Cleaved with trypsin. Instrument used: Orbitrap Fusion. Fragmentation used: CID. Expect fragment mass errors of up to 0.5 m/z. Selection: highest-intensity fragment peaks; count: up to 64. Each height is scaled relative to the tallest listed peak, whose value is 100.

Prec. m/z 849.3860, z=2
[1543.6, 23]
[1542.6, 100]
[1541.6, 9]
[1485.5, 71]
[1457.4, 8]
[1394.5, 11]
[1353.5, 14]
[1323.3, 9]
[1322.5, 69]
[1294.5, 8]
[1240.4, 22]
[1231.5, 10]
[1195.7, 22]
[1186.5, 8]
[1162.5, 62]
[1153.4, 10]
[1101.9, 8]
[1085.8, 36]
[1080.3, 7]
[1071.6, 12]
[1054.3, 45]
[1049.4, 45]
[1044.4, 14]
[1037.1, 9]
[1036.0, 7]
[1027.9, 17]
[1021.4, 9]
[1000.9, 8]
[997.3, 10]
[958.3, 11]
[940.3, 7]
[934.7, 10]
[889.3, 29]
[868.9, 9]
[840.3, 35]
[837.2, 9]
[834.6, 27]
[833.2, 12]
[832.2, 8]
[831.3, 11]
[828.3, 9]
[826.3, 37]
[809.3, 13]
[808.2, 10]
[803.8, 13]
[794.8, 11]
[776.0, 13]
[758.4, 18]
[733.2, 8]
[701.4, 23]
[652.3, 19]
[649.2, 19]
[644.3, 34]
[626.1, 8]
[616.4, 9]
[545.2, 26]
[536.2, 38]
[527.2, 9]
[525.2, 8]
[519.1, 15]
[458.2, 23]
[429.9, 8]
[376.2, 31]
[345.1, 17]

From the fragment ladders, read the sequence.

The uncharged mass of the precursor at m/z 849.3860 (2+) is 1696.757 Da.

The y series is read from the C-terminus and starts from water plus a proton (19.018):
y? 376.2: +357.2 = possibly K(+229.16)
y? 536.2: +160.0 = C(+57.02)
y? 649.2: +113.0 = L/I
y? 809.3: +160.1 = C(+57.02)
y? 940.3: +131.0 = M
y? 997.3: +57.0 = G
y? 1054.3: +57.0 = G
y? 1153.4: +99.1 = V
y? 1240.4: +87.0 = S
y? 1353.5: +113.1 = L/I
From: last y ion; to: whole peptide (MH+); difference: 344.3 = D with the terminal +229.16

b ladder (N-terminus first), start = proton (1.007):
b1 345.1: +344.1 = D with the terminal +229.16
b2 458.2: +113.1 = L/I
b3 545.2: +87.0 = S
b4 644.3: +99.1 = V
b5 701.4: +57.1 = G
b6 758.4: +57.0 = G
b7 889.3: +130.9 = M
b8 1049.4: +160.1 = C(+57.02)
b9 1162.5: +113.1 = L/I
b10 1322.5: +160.0 = C(+57.02)
b11 1485.5: +163.0 = Y
b12 1542.6: +57.1 = G
Delta mass, final b ion to full peptide (MH+ minus water): 137.2 = H

Peptide matched to the spectrum: (+229.16)-DISVGGMC(+57.02)IC(+57.02)YGH, computed mass 1696.757 Da. The steps do not tell L from I, so the letters chosen there are not shown by the ladders.

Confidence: confident, 99%
Explained peaks: 376.2: y3; 536.2: y4; 649.2: y5; 809.3: y6; 940.3: y7; 997.3: y8; 1054.3: y9; 1153.4: y10; 1240.4: y11; 1353.5: y12; 345.1: b1; 458.2: b2; 545.2: b3; 644.3: b4; 701.4: b5; 758.4: b6; 889.3: b7; 1049.4: b8; 1162.5: b9; 1322.5: b10; 1485.5: b11; 1542.6: b12; 527.2: b3-H2O; 616.4: a4; 1021.4: a8; 1294.5: a10; 840.3: p-H2O++; 1323.3: b10 isotope; 1543.6: b12 isotope